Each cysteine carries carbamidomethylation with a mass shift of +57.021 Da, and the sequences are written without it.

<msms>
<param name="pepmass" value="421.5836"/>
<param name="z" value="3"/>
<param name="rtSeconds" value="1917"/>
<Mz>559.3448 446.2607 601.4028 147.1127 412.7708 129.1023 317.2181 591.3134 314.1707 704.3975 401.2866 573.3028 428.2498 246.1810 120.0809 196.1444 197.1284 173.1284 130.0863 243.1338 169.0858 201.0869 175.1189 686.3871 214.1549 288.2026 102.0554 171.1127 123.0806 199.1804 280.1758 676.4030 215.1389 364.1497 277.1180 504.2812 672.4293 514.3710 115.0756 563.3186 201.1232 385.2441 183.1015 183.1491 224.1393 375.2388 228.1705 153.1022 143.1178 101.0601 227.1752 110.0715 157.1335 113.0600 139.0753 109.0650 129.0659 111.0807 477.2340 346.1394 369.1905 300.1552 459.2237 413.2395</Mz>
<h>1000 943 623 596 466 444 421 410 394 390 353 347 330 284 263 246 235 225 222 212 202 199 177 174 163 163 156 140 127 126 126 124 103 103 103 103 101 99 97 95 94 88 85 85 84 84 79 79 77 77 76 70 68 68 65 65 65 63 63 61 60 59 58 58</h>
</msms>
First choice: KVFESLIEAVK (99%)
Modifications: none | Formula: C59H99N13O17 | Calculated monoisotopic mass: 1261.7282 Da | Precursor mass error: +0.6 ppm | Bond coverage: 9 of 10 | Observed mass: 1261.729 Da | Termini: one end was not made by the enzyme | Stretches of unproven order: K1-V2
Fragment matches:
559.34,y_5
446.26,y_4
147.11,y_1
129.10,y_1-H2O
317.22,y_3
591.31,b_5
314.17,internal IEA
704.40,b_6
573.30,b_5-H2O
428.25,y_4-H2O
246.18,y_2
120.08,immonium F
173.13,internal SL-CO
130.09,y_1-NH3
243.13,internal IE
201.09,internal EA
686.39,b_6-H2O
102.06,immonium E
171.11,internal AV
199.18,internal LI-CO
280.18,y_5++
676.40,a_6
215.14,internal IE-CO
364.15,internal FES
277.12,internal FE
504.28,b_4
672.43,y_6
563.32,a_5
201.12,internal SL
375.24,b_3
228.17,b_2
143.12,internal AV-CO
227.18,internal LI
477.23,internal FESL
346.14,internal FES-H2O
300.16,internal EAV
413.24,internal IEAV

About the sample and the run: The material is from Legionella pneumophila. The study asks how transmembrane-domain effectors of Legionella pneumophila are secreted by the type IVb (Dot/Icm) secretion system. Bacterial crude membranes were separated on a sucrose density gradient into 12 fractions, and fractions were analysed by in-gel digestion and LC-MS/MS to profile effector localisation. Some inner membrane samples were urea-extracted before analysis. Proteolysis: trypsin. The mass spectrometer used was Q Exactive, with HCD as the fragmentation method.